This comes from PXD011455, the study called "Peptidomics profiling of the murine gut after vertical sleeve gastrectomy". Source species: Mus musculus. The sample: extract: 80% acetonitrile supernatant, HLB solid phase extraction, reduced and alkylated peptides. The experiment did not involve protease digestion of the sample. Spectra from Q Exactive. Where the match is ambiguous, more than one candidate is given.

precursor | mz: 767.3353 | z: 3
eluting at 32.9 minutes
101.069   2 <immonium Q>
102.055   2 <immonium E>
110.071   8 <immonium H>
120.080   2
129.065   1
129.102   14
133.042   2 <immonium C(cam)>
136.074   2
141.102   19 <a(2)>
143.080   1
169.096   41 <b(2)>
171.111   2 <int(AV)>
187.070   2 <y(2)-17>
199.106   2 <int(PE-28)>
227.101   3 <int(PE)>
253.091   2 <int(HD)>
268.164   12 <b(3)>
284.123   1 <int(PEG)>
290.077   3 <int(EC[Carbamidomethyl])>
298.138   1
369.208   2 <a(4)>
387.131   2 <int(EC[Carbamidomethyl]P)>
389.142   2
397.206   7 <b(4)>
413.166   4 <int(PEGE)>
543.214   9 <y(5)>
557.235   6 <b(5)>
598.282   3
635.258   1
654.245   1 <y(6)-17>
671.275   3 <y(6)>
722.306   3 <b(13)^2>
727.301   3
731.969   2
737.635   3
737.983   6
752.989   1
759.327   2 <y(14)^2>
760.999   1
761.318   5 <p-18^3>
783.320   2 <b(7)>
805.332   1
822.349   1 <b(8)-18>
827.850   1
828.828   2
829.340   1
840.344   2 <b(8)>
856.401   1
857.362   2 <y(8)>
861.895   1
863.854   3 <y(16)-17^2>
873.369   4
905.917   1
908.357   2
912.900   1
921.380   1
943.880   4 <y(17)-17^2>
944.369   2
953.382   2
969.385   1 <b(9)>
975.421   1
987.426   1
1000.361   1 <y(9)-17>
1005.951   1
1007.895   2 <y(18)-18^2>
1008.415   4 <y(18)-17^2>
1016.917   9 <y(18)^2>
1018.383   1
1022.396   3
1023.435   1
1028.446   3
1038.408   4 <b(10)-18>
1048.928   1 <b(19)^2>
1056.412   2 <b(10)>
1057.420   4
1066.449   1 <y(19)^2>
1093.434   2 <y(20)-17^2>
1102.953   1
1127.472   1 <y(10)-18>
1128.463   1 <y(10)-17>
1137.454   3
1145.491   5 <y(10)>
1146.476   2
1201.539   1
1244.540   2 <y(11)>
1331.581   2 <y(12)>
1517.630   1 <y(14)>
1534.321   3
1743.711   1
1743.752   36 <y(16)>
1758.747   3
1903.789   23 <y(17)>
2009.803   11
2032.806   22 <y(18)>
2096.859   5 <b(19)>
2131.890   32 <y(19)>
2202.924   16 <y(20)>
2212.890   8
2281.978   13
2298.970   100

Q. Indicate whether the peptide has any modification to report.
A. Yes. Mods: carbamidomethylation on C5 and carbamidomethylation on C13.

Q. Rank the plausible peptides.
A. PAVEC[Carbamidomethyl]PEGESVKC[Carbamidomethyl]SVQHDSNA
Conf.: 99%
Alternatives: n/a

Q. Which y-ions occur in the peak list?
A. y5, y6, y8, y10, y11, y12, y14, y16, y17, y18, y19 and y20.

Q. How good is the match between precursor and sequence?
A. The theoretical value, m/z 767.3354, yields a relative error of -0.2 ppm.